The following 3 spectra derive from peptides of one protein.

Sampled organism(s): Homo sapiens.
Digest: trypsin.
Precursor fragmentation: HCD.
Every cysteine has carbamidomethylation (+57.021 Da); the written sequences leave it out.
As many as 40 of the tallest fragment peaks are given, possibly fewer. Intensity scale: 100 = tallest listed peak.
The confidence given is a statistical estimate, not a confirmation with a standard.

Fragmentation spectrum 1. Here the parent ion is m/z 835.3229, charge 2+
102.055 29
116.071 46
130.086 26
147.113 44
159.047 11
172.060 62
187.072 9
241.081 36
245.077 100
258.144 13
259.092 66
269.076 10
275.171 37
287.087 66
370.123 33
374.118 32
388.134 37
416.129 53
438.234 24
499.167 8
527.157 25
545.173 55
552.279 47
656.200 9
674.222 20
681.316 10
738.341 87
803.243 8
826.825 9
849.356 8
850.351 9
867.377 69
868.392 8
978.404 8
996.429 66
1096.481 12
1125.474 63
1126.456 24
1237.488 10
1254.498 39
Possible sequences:
1. (+42.01)-EDEEEEEGENYQK | 0.99
Fragment matches:
immonium E: 102.06
y1-NH3: 130.09
y1: 147.11
b1: 172.06
int(EG): 187.07
int(DE): 245.08
y2-NH3: 258.14
a2: 259.09
b2-H2O: 269.08
y2: 275.17
b2: 287.09
int(DEE): 374.12
a3: 388.13
b3: 416.13
y3: 438.23
b4-H2O: 527.16
b4: 545.17
y4: 552.28
b5-H2O: 656.20
b5: 674.22
y5: 681.32
y6: 738.34
b6: 803.24
y7-NH3: 850.35
y7: 867.38
y8-H2O: 978.40
y8: 996.43
y9: 1125.47
y10-NH3: 1237.49
y10: 1254.50

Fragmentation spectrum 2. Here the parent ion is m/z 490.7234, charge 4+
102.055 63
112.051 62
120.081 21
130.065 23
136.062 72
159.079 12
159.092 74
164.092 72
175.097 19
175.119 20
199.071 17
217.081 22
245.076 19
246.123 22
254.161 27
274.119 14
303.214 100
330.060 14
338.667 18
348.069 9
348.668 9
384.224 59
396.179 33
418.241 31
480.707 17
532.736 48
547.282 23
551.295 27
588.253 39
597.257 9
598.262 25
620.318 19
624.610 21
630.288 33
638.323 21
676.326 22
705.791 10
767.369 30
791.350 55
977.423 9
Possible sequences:
1. APRPQ(+0.98)SEESWDEEDKR | 0.99
Fragment matches:
immonium E: 102.06
immonium W: 159.09
y1: 175.12
int(Q(+0.98)S-H2O): 199.07
int(Q(+0.98)S): 217.08
int(DE): 245.08
int(SW-CO): 246.12
int(PR): 254.16
int(SW): 274.12
y2: 303.21
y5++: 338.67
y6++: 396.18
y3: 418.24
y7-NH3++: 480.71
y8++: 532.74
y4: 547.28
b5: 551.30
y9-H2O++: 588.25
y9++: 597.26
b6-H2O: 620.32
y15+++: 630.29
b6: 638.32
y5: 676.33
b7: 767.37
y6: 791.35
y7: 977.42

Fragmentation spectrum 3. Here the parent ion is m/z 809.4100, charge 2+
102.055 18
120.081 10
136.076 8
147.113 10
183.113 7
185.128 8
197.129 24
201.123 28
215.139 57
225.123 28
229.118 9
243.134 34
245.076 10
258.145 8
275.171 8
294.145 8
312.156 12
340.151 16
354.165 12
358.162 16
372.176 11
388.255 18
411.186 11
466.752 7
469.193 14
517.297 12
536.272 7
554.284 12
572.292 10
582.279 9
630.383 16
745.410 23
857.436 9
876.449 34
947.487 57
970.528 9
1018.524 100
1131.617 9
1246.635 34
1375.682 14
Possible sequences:
1. ELEN(+0.98)LAAMDLELQK | 0.99
Fragment matches:
a1: 102.06
y1: 147.11
int(LA): 185.13
int(N(+0.98)L-CO): 201.12
a2: 215.14
b2-H2O: 225.12
int(N(+0.98)L): 229.12
b2: 243.13
int(EN(+0.98)): 245.08
y2-NH3: 258.15
y2: 275.17
int(LEN(+0.98)-H2O): 340.15
b3-H2O: 354.17
int(LEN(+0.98)): 358.16
b3: 372.18
y3: 388.26
b4-H2O: 469.19
y4: 517.30
b5-H2O: 582.28
y5: 630.38
y6: 745.41
y7: 876.45
y8: 947.49
y9: 1018.52
y10: 1131.62
y11: 1246.64
y12: 1375.68

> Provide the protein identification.
Secretogranin-1 (CHGB, P05060).

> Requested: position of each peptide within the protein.
EDEEEEEGENYQK (163-175), APRPQSEESWDEEDKR (372-387), ELENLAAMDLELQK (655-668).

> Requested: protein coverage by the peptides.
The peptides include 43 of the 677 residues of the protein (6%).